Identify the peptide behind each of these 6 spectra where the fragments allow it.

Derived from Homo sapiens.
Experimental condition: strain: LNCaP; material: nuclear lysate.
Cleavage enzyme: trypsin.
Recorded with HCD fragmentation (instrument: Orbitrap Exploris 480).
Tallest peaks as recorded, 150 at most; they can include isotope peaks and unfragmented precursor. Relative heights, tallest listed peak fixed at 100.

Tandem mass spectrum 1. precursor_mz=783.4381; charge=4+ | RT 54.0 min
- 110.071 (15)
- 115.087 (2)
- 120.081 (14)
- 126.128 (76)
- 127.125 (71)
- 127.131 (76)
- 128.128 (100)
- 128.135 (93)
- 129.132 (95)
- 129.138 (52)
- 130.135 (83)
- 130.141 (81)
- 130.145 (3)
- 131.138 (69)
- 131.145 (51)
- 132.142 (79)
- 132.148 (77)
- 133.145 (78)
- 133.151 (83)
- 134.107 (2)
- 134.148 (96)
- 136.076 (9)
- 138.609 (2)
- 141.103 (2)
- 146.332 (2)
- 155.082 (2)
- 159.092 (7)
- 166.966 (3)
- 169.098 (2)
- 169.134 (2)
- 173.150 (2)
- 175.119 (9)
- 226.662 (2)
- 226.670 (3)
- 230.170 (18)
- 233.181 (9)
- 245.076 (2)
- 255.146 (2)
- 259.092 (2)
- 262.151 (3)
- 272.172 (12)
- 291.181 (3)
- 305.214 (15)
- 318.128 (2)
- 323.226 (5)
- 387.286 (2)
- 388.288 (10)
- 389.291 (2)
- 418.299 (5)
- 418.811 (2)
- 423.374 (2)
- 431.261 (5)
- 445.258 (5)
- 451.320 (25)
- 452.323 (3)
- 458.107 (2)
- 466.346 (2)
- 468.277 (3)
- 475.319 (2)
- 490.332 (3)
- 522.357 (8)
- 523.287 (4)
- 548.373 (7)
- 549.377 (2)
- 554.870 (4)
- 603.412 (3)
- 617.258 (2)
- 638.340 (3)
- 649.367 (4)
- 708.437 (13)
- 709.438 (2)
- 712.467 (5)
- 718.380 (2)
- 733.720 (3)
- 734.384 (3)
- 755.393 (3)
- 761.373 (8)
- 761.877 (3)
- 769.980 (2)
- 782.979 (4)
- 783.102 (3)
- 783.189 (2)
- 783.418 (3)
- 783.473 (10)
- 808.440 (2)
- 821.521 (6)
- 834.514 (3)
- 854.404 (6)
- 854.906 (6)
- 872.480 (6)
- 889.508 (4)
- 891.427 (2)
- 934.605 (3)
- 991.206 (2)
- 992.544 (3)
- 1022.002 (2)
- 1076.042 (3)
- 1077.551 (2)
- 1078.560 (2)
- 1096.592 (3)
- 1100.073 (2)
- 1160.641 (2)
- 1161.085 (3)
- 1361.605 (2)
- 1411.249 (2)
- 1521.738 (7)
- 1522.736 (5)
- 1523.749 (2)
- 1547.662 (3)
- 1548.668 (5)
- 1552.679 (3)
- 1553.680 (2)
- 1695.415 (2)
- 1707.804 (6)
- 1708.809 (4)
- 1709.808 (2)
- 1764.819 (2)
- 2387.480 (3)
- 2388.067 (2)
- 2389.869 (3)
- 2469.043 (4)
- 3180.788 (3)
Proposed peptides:
1) [TMTpro]-LGREEPAMSMDAN[Deamidated]GK[TMTpro]IIWAK[TMTpro] | 99%
Calculated monoisotopic mass: 3129.7136 Da | Precursor mass error: +3.1 ppm | Cleavages seen: 13 of 19 | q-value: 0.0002
Fragment assignments: y1 at 451.320, y2 at 522.357, y3 at 708.437, y4 at 821.521, y5 at 934.605, y7^2 at 712.467, y8^2 at 769.980, b1 at 418.299, b2 at 475.319, b5 at 889.508, b5^2 at 445.258, b9^2 at 638.340, b11 at 1521.738, b11^2 at 761.373, b13 at 1707.804, b13^2 at 854.404, b14 at 1764.819, b17^3 at 808.440, b5-17 at 872.480, int. GK[TMTpro]I at 603.412, W immonium at 159.092, intact tag at 305.214, tag reporter at 126.128, tag reporter at 127.125, tag reporter at 127.131, tag reporter at 128.128, tag reporter at 128.135, tag reporter at 129.132, tag reporter at 129.138, tag reporter at 130.135, tag reporter at 130.141, tag reporter at 130.145, tag reporter at 131.138, tag reporter at 131.145, tag reporter at 132.142, tag reporter at 132.148, tag reporter at 133.145, tag reporter at 133.151, tag reporter at 134.148, y1 M+1 at 452.323, y3 M+1 at 709.438, b11^2 M+1 at 761.877, b13^2 M+1 at 854.906, b11 M+1 at 1522.736, b11 M+2 at 1523.749, b13 M+1 at 1708.809, b13 M+2 at 1709.808

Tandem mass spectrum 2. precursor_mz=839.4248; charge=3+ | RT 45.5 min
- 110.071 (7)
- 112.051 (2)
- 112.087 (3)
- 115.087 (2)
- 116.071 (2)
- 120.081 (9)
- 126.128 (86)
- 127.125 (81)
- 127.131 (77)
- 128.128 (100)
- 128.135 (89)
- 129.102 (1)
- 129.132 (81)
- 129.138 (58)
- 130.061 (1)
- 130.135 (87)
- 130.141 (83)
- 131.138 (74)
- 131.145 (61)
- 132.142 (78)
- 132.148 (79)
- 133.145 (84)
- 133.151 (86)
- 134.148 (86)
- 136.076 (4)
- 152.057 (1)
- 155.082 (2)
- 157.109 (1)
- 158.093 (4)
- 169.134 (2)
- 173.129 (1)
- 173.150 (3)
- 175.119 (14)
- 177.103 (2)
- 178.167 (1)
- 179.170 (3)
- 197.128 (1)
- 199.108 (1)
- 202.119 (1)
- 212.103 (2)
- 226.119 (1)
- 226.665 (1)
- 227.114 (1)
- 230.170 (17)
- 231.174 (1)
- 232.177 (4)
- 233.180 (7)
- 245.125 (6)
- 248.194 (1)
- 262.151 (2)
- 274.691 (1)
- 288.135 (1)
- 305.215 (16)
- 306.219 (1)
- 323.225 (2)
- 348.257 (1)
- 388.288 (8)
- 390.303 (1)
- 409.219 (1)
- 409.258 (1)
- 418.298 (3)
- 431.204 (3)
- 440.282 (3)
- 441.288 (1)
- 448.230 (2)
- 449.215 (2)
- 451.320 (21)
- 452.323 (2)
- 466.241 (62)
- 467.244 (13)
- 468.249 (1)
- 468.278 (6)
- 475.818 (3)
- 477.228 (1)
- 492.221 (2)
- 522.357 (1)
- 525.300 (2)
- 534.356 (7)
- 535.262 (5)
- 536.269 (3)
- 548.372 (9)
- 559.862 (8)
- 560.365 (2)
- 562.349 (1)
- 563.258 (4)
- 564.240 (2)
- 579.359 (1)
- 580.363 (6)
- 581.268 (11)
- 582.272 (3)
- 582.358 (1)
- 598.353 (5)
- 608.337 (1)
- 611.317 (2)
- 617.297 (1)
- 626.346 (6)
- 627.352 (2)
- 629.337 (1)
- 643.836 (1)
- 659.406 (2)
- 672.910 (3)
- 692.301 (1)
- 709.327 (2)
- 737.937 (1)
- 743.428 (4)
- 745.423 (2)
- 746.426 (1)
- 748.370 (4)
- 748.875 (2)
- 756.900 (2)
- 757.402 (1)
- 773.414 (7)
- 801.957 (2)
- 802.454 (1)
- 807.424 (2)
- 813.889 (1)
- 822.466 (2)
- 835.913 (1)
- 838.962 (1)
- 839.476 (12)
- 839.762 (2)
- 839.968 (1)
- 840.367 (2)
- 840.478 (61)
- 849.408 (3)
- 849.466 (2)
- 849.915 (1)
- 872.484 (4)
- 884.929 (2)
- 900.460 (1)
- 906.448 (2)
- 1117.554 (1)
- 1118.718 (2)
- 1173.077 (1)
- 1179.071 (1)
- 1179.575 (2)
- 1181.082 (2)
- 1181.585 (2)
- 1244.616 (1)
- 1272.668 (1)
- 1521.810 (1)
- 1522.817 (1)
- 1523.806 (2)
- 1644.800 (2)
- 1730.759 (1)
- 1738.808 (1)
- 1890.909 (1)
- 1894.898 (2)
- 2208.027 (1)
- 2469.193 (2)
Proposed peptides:
1) [TMTpro]-YGTFVNEEK[TMTpro]MQN[Deamidated]GFSR | 99%
Calculated monoisotopic mass: 2515.2663 Da | Precursor mass error: -5.4 ppm | Cleavages seen: 12 of 15 | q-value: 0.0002
Fragment assignments: y1 at 175.119, y2 at 262.151, y3 at 409.219, y4 at 466.241, y5 at 581.268, y6 at 709.327, y8 at 1272.668, y11 at 1644.800, b1 at 468.278, b2 at 525.300, b3 at 626.346, b4 at 773.414, b5 at 872.484, b8 at 1244.616, y1-18 at 157.109, y1-17 at 158.093, y2-17 at 245.125, y4-18 at 448.230, y4-17 at 449.215, y5-18 at 563.258, y5-17 at 564.240, y6-17 at 692.301, b3-18 at 608.337, a1 at 440.282, a3 at 598.353, a4 at 745.423, int. EK[TMTpro]-28 at 534.356, int. EK[TMTpro] at 562.349, R-17 immonium at 112.087, F immonium at 120.081, Y immonium at 136.076, intact tag at 305.215, tag reporter at 126.128, tag reporter at 127.125, tag reporter at 127.131, tag reporter at 128.128, tag reporter at 128.135, tag reporter at 129.132, tag reporter at 129.138, tag reporter at 130.135, tag reporter at 130.141, tag reporter at 131.138, tag reporter at 131.145, tag reporter at 132.142, tag reporter at 132.148, tag reporter at 133.145, tag reporter at 133.151, tag reporter at 134.148, intact tag M+1 at 306.219, a1 M+1 at 441.288, y4 M+1 at 467.244, y4 M+2 at 468.249, y5 M+1 at 582.272, b3 M+1 at 627.352, a4 M+1 at 746.426

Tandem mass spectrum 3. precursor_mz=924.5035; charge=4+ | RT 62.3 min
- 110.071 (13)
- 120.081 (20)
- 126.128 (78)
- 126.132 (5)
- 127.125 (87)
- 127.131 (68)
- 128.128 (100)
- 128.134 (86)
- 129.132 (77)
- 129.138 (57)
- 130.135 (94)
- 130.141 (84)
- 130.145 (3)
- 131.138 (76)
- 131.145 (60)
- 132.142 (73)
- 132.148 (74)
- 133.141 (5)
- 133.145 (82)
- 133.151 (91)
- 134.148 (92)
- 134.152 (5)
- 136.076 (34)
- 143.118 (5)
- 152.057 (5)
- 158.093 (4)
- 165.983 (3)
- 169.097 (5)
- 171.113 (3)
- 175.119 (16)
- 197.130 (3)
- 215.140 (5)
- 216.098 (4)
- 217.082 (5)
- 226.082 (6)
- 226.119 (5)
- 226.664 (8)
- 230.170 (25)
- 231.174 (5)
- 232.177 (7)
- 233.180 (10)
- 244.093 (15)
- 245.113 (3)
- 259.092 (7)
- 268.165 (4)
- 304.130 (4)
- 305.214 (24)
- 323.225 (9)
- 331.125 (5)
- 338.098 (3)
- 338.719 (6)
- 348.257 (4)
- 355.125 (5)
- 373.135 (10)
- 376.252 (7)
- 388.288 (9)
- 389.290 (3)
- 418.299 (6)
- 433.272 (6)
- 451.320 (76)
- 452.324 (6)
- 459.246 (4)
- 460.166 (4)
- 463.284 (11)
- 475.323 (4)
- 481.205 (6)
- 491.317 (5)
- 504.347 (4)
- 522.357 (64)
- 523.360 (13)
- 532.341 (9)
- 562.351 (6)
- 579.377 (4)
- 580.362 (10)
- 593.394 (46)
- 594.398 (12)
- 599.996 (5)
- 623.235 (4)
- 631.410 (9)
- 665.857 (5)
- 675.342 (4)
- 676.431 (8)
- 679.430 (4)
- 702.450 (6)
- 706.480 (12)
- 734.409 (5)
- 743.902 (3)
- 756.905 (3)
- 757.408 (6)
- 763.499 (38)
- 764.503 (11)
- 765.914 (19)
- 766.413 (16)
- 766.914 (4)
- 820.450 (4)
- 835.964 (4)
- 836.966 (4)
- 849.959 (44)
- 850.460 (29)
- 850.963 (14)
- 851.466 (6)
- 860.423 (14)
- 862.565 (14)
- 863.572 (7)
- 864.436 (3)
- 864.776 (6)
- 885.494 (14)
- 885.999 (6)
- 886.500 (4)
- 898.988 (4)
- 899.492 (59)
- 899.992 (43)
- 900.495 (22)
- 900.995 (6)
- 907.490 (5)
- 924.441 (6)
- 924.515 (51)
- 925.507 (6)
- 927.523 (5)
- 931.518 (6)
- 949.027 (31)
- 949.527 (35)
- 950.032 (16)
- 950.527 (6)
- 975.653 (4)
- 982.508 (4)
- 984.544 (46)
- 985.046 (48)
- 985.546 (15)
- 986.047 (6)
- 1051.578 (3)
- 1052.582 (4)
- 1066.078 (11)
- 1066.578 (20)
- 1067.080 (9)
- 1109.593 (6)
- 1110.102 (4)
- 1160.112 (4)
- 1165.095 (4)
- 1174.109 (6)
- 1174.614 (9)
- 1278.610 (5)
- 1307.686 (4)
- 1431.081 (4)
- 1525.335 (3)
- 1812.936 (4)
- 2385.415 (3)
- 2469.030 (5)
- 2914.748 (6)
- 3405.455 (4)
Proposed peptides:
1) [TMTpro]-AGVVANDAGDRVTPAVVAYSEN[Deamidated]EEIVGLAAK[TMTpro] | 90%
Calculated monoisotopic mass: 3693.9711 Da | Precursor mass error: +3.7 ppm | Cleavages seen: 22 of 30
Fragment assignments: y1 at 451.320, y2 at 522.357, y3 at 593.394, y4 at 706.480, y5 at 763.499, y6 at 862.565, y7 at 975.653, b1 at 376.252, b2 at 433.272, b3 at 532.341, b4 at 631.410, b5 at 702.450, b7 at 931.518, b11^2 at 665.857, b13^2 at 765.914, b15^2 at 849.959, b16^2 at 899.492, b17^2 at 949.027, b18^2 at 984.544, b19^2 at 1066.078, b20^2 at 1109.593, b21^2 at 1174.109, b13-18^2 at 756.905, a1 at 348.257, a3 at 504.347, int. VA-28 at 143.118, int. PA at 169.097, int. VA at 171.113, int. SE at 217.082, int. DAG at 244.093, int. EE at 259.092, int. PAV at 268.165, Y immonium at 136.076, intact tag at 305.214, tag reporter at 126.128, tag reporter at 126.132, tag reporter at 127.125, tag reporter at 127.131, tag reporter at 128.128, tag reporter at 128.134, tag reporter at 129.132, tag reporter at 129.138, tag reporter at 130.135, tag reporter at 130.141, tag reporter at 130.145, tag reporter at 131.138, tag reporter at 131.145, tag reporter at 132.142, tag reporter at 132.148, tag reporter at 133.141, tag reporter at 133.145, tag reporter at 133.151, tag reporter at 134.148, tag reporter at 134.152, y1 M+1 at 452.324, y2 M+1 at 523.360, y3 M+1 at 594.398, b13-18^2 M+1 at 757.408, y5 M+1 at 764.503, b13^2 M+1 at 766.413, b13^2 M+2 at 766.914, b15^2 M+1 at 850.460, b15^2 M+2 at 850.963, b15^2 M+3 at 851.466, y6 M+1 at 863.572, b16^2 M+1 at 899.992, b16^2 M+2 at 900.495, b16^2 M+3 at 900.995, b17^2 M+1 at 949.527, b17^2 M+2 at 950.032, b17^2 M+3 at 950.527, b18^2 M+1 at 985.046, b18^2 M+2 at 985.546, b18^2 M+3 at 986.047, b19^2 M+1 at 1066.578, b19^2 M+2 at 1067.080, b20^2 M+1 at 1110.102, b21^2 M+1 at 1174.614

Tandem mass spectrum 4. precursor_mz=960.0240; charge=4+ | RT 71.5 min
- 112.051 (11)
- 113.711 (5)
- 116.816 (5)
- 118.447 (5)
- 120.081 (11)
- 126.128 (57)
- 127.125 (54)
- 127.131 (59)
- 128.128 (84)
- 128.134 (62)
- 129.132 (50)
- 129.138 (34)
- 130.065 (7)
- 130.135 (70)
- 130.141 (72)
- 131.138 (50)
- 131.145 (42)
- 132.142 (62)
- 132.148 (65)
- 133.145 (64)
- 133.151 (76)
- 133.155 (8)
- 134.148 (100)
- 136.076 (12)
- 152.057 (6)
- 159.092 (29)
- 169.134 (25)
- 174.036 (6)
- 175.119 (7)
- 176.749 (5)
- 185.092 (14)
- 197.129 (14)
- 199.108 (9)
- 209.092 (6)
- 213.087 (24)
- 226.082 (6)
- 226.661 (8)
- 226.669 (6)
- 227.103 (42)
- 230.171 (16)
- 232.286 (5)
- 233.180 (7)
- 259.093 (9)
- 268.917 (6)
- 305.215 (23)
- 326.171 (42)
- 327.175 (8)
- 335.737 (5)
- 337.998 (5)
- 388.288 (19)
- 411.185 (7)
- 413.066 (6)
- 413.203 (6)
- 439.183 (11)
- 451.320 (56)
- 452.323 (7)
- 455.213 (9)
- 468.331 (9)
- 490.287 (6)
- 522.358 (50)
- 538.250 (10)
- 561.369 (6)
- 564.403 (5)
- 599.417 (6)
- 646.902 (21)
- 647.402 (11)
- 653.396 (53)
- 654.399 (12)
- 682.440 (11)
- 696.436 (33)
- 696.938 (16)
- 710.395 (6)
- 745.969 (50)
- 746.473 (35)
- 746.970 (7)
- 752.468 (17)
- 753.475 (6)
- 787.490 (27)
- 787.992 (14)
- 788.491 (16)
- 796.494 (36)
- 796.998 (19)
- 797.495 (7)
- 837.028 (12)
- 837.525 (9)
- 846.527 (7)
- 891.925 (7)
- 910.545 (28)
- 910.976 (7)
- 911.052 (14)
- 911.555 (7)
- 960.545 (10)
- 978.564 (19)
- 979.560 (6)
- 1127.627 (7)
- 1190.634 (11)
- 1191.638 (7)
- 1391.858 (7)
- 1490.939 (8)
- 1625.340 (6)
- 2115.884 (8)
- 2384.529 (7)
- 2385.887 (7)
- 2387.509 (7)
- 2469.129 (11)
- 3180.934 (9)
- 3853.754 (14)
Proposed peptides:
1) [TMTpro]-VK[TMTpro]VWGNVVTVEWADPVEEPDPEVMAK[TMTpro] selected as M+1 | 99%
Calculated monoisotopic mass: 3835.0688 Da | Cleavages seen: 13 of 25 | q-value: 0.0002
Fragment assignments: y1 at 451.320, y2 at 522.358, y3 at 653.396, y4 at 752.468, y6 at 978.564, y8 at 1190.634, b3^2 at 468.331, b4^2 at 561.369, b6^2 at 646.902, b7 at 1391.858, b7^2 at 696.436, b8 at 1490.939, b8^2 at 745.969, b9^2 at 796.494, b11^2 at 910.545, b9-18^2 at 787.490, b10-18^2 at 837.028, int. PV-28 at 169.134, int. DP-28 at 185.092, int. PV at 197.129, int. EP-28 at 199.108, int. EP-18 at 209.092, int. DP at 213.087, int. EP at 227.103, int. EE at 259.093, int. PVE at 326.171, int. EPDP at 439.183, int. PVEE at 455.213, int. PDPEV at 538.250, W immonium at 159.092, intact tag at 305.215, tag reporter at 126.128, tag reporter at 127.125, tag reporter at 127.131, tag reporter at 128.128, tag reporter at 128.134, tag reporter at 129.132, tag reporter at 129.138, tag reporter at 130.135, tag reporter at 130.141, tag reporter at 131.138, tag reporter at 131.145, tag reporter at 132.142, tag reporter at 132.148, tag reporter at 133.145, tag reporter at 133.151, tag reporter at 133.155, tag reporter at 134.148, int. PVE M+1 at 327.175, y1 M+1 at 452.323, b6^2 M+1 at 647.402, y3 M+1 at 654.399, b7^2 M+1 at 696.938, b8^2 M+1 at 746.473, b8^2 M+2 at 746.970, y4 M+1 at 753.475, b9-18^2 M+1 at 787.992, b9-18^2 M+2 at 788.491, b9^2 M+1 at 796.998, b9^2 M+2 at 797.495, b10-18^2 M+1 at 837.525, b11^2 M+1 at 911.052, b11^2 M+2 at 911.555, y6 M+1 at 979.560, y8 M+1 at 1191.638

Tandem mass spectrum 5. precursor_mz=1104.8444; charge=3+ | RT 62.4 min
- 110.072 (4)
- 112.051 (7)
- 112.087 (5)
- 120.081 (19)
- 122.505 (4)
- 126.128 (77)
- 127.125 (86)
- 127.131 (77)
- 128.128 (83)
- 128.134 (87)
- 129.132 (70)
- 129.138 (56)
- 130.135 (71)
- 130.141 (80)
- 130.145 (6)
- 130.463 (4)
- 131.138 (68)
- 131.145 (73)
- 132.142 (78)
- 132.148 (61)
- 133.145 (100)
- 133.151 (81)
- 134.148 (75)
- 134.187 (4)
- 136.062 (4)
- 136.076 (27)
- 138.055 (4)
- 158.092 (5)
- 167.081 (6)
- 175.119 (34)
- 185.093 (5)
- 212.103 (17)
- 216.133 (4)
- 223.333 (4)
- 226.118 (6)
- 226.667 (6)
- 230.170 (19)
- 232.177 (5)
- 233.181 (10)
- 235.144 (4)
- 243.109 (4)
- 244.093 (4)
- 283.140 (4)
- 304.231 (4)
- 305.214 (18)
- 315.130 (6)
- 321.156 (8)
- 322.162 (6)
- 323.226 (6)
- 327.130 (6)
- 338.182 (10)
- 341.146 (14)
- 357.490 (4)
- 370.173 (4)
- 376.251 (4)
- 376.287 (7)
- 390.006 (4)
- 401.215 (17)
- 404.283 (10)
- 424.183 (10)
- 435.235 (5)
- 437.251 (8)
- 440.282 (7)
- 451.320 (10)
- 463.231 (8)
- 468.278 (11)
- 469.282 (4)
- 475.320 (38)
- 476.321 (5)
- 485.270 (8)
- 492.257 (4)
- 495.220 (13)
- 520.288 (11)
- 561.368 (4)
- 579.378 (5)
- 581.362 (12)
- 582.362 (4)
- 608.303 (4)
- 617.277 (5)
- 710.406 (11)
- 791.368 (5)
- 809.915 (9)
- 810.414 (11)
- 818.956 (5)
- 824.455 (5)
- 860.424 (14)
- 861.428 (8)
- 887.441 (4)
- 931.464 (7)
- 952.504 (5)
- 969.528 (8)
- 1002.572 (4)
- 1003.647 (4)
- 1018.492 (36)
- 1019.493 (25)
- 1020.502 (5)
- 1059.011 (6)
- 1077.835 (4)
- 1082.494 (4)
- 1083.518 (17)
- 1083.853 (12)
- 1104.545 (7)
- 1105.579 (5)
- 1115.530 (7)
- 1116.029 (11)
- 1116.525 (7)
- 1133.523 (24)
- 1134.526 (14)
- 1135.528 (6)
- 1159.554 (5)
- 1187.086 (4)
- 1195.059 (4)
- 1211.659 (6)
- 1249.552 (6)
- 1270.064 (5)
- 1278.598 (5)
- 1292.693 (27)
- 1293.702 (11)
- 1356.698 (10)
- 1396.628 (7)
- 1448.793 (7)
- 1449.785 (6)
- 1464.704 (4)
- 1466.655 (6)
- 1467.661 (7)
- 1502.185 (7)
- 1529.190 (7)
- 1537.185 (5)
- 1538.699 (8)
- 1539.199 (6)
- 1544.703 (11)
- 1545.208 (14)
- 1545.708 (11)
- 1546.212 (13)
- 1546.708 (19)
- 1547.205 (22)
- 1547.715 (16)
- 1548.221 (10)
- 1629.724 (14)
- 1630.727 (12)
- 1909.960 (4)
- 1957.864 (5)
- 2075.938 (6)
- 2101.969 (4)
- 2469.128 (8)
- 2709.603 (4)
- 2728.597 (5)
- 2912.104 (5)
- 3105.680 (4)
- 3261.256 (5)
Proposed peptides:
1) [TMTpro]-YLENQTFRFDYAFDDSAPNEM[Oxidation]VYR selected as M+1 | 90%
Calculated monoisotopic mass: 3310.5202 Da | Cleavages seen: 10 of 23 | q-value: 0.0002
Fragment assignments: y1 at 175.119, y2 at 338.182, y3 at 437.251, y9 at 1082.494, b1 at 468.278, b2 at 581.362, b3 at 710.406, b4 at 824.455, b5 at 952.504, b10^2 at 809.915, b15^2 at 1115.530, y1-17 at 158.092, y2-17 at 321.156, y4-64 at 520.288, y7-64 at 860.424, y8-64 at 931.464, y9-64 at 1018.492, y10-64 at 1133.523, y13-64 at 1466.655, y14-64 at 1629.724, a1 at 440.282, int. APN at 283.140, int. PNE at 341.146, int. SAPN at 370.173, R-17 immonium at 112.087, F immonium at 120.081, Y immonium at 136.076, intact tag at 305.214, tag reporter at 126.128, tag reporter at 127.125, tag reporter at 127.131, tag reporter at 128.128, tag reporter at 128.134, tag reporter at 129.132, tag reporter at 129.138, tag reporter at 130.135, tag reporter at 130.141, tag reporter at 130.145, tag reporter at 131.138, tag reporter at 131.145, tag reporter at 132.142, tag reporter at 132.148, tag reporter at 133.145, tag reporter at 133.151, tag reporter at 134.148, b1 M+1 at 469.282, b2 M+1 at 582.362, b10^2 M+1 at 810.414, y7-64 M+1 at 861.428, y9-64 M+1 at 1019.493, y9-64 M+2 at 1020.502, b15^2 M+1 at 1116.029, b15^2 M+2 at 1116.525, y10-64 M+1 at 1134.526, y10-64 M+2 at 1135.528, y13-64 M+1 at 1467.661, y14-64 M+1 at 1630.727

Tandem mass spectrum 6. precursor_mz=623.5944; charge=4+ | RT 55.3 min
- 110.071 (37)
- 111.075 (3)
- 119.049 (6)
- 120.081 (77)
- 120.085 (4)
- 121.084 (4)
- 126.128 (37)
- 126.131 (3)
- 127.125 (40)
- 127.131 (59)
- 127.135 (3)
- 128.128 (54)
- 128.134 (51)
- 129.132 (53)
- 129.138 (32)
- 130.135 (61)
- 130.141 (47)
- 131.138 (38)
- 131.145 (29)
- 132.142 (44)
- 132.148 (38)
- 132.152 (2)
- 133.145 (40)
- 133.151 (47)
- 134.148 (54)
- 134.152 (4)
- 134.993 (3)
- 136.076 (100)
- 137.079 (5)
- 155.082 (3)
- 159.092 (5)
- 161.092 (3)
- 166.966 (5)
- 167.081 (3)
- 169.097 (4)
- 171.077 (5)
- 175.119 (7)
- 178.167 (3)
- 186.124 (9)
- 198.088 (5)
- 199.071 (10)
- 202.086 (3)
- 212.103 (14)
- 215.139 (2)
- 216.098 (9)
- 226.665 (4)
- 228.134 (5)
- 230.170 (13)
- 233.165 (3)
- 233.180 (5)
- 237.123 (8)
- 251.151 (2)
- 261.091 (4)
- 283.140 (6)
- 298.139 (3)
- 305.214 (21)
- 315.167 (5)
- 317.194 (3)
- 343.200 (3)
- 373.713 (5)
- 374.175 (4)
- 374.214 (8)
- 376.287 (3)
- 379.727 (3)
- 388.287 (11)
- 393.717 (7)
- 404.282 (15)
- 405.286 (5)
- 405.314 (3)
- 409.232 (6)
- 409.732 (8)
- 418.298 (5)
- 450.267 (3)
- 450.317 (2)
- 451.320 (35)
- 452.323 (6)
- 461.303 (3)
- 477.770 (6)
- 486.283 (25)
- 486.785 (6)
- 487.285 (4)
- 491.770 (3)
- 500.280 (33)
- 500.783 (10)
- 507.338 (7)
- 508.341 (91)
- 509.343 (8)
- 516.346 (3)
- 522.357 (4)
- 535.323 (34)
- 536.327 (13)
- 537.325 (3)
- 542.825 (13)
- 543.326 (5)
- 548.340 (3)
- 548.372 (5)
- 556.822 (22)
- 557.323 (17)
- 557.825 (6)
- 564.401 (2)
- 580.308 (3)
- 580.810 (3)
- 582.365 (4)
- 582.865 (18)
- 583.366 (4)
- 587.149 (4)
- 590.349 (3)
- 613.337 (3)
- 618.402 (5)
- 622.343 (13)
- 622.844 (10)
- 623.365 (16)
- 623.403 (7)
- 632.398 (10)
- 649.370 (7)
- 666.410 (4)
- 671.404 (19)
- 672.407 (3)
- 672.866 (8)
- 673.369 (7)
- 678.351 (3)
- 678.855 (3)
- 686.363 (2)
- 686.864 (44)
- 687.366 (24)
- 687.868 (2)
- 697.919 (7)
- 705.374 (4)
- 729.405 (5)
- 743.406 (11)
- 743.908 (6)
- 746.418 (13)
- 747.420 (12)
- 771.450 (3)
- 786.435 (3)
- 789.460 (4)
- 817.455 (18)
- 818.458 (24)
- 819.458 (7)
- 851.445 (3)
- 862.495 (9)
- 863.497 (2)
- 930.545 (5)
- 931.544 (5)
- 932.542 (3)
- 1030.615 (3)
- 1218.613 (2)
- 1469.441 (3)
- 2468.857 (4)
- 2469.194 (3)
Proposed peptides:
1) NVTK[TMTpro]DHIMEIFSTYGK[TMTpro] | 75%
2) NTVK[TMTpro]DHIMEIFSTYGK[TMTpro] | 20%
Fragment assignments, assuming the first: y1 at 451.320, y2 at 508.341, y3 at 671.404, b3 at 315.167, b5 at 862.495, b6^2 at 500.280, b7^2 at 556.822, b9^2 at 686.864, b10^2 at 743.406, b3-17 at 298.139, b6-17^2 at 491.770, b8-18^2 at 613.337, b9-17^2 at 678.351, b12-18^2 at 851.445, a2 at 186.124, int. HI at 251.151, int. ME at 261.091, int. IME at 374.175, int. K[TMTpro]D at 548.340, H immonium at 110.071, F immonium at 120.081, Y immonium at 136.076, intact tag at 305.214, tag reporter at 126.128, tag reporter at 126.131, tag reporter at 127.125, tag reporter at 127.131, tag reporter at 127.135, tag reporter at 128.128, tag reporter at 128.134, tag reporter at 129.132, tag reporter at 129.138, tag reporter at 130.135, tag reporter at 130.141, tag reporter at 131.138, tag reporter at 131.145, tag reporter at 132.142, tag reporter at 132.148, tag reporter at 132.152, tag reporter at 133.145, tag reporter at 133.151, tag reporter at 134.148, tag reporter at 134.152, H immonium M+1 at 111.075, F immonium M+1 at 121.084, Y immonium M+1 at 137.079, y1 M+1 at 452.323, b6^2 M+1 at 500.783, y2 M+1 at 509.343, b7^2 M+1 at 557.323, b7^2 M+2 at 557.825, y3 M+1 at 672.407, b9-17^2 M+1 at 678.855, b9^2 M+1 at 687.366, b9^2 M+2 at 687.868, b10^2 M+1 at 743.908, b5 M+1 at 863.497